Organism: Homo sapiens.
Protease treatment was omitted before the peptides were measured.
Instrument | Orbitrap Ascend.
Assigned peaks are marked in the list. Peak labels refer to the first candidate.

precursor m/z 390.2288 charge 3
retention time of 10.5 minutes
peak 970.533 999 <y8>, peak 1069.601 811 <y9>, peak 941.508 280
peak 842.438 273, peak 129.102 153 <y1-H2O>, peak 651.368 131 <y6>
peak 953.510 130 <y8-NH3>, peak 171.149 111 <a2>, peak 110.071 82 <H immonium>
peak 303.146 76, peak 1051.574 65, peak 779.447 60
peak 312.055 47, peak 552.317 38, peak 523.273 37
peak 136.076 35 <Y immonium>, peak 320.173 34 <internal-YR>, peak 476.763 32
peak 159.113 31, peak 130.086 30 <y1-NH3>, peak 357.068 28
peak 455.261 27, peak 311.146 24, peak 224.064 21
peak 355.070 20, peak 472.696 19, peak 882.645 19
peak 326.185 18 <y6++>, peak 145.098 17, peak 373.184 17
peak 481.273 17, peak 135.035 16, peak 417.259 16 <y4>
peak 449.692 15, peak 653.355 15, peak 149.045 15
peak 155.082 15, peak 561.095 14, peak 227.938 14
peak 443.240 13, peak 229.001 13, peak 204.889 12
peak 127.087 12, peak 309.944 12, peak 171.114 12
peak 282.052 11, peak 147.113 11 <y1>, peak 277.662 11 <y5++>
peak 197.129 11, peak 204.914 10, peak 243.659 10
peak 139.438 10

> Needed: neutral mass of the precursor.
Result 1167.665 Da; calc: (m/z − 1.00728) × 3.

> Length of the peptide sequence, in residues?
A total of 10 residues.

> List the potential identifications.
#1 VVYRPHGRGK [99%]

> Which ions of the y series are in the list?
y1, y4, y5, y6, y8 and y9.

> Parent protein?
Collagen alpha-1(XII) chain (COL12A1, Q99715), residues 1028 to 1037.